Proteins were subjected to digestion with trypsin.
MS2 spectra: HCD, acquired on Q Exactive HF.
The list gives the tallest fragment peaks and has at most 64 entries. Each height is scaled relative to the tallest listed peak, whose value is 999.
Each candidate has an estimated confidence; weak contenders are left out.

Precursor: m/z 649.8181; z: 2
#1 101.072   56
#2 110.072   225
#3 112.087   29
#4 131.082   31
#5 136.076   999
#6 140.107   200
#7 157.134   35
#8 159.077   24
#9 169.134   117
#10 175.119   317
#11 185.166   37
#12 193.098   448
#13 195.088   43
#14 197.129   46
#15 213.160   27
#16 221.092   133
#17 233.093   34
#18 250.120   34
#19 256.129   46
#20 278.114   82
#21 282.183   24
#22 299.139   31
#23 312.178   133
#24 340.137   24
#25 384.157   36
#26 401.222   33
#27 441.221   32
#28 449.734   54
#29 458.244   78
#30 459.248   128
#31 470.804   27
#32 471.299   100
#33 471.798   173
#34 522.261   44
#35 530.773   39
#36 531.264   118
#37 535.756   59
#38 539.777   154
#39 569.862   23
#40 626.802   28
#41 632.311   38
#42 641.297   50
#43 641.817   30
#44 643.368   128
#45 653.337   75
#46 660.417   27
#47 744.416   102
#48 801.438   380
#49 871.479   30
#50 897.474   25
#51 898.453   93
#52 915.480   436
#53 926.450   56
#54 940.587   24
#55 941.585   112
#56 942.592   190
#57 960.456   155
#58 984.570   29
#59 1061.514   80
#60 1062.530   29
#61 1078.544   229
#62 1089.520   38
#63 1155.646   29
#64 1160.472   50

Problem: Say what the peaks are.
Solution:
- immonium Y, 136.08
- a2, 193.10
- y7, 915.48
- y6, 801.44
- y1, 175.12
- y8, 1078.54
- immonium H, 110.07
- y8(2+), 539.78
- y2, 312.18
- b2, 221.09
- y3, 459.25
- y4, 643.37
- y8-NH3(2+), 531.26
- y5, 744.42
- y7-NH3, 898.45
- internal-YN, 278.11
- y8-NH3, 1061.51
- y7(2+), 458.24
- y7-NH3(2+), 449.73
- y8-H2O(2+), 530.77
- b3, 384.16
- internal-YN-CO, 250.12
- y6(2+), 401.22
- internal-GT-CO, 131.08
- immonium R-NH3, 112.09
- y7-H2O, 897.47
- internal-GT, 159.08

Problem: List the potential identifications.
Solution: GYYNGTK[+56.0262]FHR
Confidence: 0.90